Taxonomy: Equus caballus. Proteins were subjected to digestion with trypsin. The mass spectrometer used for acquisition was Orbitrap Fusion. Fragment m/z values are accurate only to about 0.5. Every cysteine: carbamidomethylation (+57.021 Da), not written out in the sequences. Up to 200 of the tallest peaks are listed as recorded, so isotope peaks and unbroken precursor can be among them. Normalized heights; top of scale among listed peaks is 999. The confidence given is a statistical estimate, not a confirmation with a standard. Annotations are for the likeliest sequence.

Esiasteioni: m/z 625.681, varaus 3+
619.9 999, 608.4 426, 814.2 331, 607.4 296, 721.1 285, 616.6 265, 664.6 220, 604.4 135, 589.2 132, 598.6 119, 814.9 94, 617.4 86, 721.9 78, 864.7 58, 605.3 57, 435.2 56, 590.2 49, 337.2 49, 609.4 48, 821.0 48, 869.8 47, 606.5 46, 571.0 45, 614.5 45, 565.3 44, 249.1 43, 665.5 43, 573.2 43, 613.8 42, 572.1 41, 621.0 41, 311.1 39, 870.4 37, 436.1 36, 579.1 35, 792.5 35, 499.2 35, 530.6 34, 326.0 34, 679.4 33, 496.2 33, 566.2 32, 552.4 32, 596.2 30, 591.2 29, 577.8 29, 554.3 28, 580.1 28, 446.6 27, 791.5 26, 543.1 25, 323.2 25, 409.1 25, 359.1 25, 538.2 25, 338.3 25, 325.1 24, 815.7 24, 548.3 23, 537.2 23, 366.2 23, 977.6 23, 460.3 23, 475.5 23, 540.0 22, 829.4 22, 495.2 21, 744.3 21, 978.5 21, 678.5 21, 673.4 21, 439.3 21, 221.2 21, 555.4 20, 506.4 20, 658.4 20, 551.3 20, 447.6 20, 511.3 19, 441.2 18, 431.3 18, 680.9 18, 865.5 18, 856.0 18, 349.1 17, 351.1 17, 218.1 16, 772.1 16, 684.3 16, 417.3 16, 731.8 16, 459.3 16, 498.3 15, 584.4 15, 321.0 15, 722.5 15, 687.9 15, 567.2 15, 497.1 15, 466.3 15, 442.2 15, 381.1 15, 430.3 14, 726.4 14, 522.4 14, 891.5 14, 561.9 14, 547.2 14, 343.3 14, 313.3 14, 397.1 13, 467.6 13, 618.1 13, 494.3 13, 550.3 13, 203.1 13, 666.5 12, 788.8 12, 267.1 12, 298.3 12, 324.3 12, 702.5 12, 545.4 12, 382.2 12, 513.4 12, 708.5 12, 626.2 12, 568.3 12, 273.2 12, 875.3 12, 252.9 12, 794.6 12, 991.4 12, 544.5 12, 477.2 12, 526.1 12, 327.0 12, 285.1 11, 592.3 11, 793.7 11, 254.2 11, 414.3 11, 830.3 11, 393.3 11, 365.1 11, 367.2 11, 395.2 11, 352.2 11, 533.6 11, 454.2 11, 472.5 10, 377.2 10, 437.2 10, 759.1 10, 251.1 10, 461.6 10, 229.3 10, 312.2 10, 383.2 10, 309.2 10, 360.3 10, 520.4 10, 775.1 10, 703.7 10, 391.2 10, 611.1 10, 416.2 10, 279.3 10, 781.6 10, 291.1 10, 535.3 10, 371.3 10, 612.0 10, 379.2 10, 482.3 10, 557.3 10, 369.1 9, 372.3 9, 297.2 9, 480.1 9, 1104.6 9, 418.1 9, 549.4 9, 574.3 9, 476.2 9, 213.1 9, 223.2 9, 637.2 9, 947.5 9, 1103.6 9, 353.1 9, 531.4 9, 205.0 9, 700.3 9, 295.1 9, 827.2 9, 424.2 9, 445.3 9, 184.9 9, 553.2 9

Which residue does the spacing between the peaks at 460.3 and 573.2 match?
Here the gap is 112.9, a match for leucine or isoleucine (L/I) with its residue mass of 113.1.

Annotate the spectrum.
221.2 [a2]; 249.1 [b2]; 435.2 [b3]; 460.3 [y4]; 548.3 [b4]; 549.4 [b4+i]; 573.2 [y5]; 574.3 [y5+i]; 607.4 [a5]; 619.9 [precursor-H2O³⁺]; 664.6 [y12²⁺]; 721.1 [y13²⁺]; 814.2 [y14²⁺]

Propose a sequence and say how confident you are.
M(ox)TWISPVTLKELLEAK
Confidence: very strong
Alternative assignments: none in contention

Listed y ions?
y4, y5, y12, y13 and y14.

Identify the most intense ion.
The peak at m/z 619.9 comes from precursor-H2O³⁺, that is, the whole peptide after loss of water.

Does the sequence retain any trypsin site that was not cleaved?
Missed sites: 1, after K10.